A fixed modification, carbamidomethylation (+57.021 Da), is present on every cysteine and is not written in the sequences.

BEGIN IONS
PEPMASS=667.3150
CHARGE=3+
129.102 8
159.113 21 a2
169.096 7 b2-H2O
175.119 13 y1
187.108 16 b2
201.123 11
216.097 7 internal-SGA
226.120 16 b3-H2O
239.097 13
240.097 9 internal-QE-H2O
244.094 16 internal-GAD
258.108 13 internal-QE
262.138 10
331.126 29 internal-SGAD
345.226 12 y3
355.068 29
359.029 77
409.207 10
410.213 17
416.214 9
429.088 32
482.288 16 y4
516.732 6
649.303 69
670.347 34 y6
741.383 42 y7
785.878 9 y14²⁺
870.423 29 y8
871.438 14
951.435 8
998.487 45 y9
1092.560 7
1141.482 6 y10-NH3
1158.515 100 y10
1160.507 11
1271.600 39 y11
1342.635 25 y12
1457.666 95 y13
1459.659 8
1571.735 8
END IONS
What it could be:
1. VSGADIN(deam)AICQEAGMHAVR - 0.98
Modified residues: deamidation on N7; Elemental formula: C81H134N26O29S2; Calculated mass: 1998.9251 Da; Precursor mass error: -1.0 ppm; Matched intensity: 63%; Backbone bonds with an ion: 13 of 18; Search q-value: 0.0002

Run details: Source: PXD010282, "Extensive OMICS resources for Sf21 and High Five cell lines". Organisms in this study: Spodoptera frugiperda and Trichoplusia ni. Digestion of the proteins employed trypsin. Peaks come from MaxQuant's processed lists, in which most multiply charged fragments are given as 1+.